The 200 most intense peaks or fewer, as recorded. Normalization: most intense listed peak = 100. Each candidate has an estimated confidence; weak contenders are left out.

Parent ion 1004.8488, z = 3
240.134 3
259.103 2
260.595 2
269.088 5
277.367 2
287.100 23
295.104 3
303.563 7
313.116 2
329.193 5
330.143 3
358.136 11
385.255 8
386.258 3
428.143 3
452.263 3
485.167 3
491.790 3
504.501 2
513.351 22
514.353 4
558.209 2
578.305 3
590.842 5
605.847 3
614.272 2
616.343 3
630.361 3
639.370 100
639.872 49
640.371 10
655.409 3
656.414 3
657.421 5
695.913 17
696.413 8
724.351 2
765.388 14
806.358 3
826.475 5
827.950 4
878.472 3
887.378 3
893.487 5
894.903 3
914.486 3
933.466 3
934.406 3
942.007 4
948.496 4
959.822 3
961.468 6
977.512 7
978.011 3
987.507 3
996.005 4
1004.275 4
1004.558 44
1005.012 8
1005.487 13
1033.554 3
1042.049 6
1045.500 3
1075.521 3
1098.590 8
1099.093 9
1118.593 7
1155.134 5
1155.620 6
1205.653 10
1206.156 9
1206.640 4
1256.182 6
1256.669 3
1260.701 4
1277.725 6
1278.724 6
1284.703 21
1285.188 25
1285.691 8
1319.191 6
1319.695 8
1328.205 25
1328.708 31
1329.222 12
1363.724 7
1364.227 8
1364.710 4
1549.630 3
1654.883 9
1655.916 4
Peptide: DGNASGTTLLEALDC(+47.98)ILPPTRPTDKPLR (confidence 90%)
Elemental formula: C127H214N36O46S
Calculated monoisotopic mass: 3011.5234 Da
Precursor mass error: +0.4 ppm
Backbone bonds with an ion: 18 of 27
Order not shown by the fragments: D1-N3, L13-D14, C15-I16, P19-T20, P22-D24, P26-R28
Peaks accounted for: 259.103 a3; 269.088 b3-H2O; 287.100 b3; 330.143 a4; 358.136 b4; 385.255 y3; 386.258 y3 isotope; 428.143 b5-NH3; 452.263 int PPTR; 485.167 b6-NH3; 491.790 y8++; 513.351 y4; 514.353 y4 isotope; 590.842 y10++; 630.361 y11-H2O++; 639.370 y11++; 639.872 y11++ isotope; 640.371 y11++ 2nd isotope; 695.913 y12++; 696.413 y12++ isotope; 826.475 y7; 827.950 y14++; 942.007 y16++; 977.512 y17++; 978.011 y17++ isotope; 1042.049 y18++; 1098.590 y19++; 1099.093 y19++ isotope; 1155.134 y20++; 1205.653 y21++; 1206.156 y21++ isotope; 1256.182 y22++; 1260.701 y11-NH3; 1277.725 y11; 1278.724 y11 isotope; 1284.703 y23++; 1319.191 y24-H2O++; 1319.695 y24-H2O++ isotope; 1328.205 y24++; 1328.708 y24++ isotope; 1363.724 y25++; 1364.227 y25++ isotope; 1654.883 y14

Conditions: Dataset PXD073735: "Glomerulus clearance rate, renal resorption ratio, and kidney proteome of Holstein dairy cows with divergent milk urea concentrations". The analysed material came from Bos taurus. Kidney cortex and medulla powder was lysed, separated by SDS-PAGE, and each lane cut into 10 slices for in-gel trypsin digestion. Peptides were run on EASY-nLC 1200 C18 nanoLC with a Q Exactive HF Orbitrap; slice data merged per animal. Sample conditions: strain: German Holstein; material: kidney cortex and medulla; medium: total mixed ration, 15% crude protein. The enzyme used for digestion was trypsin. Data were collected on Q Exactive HF.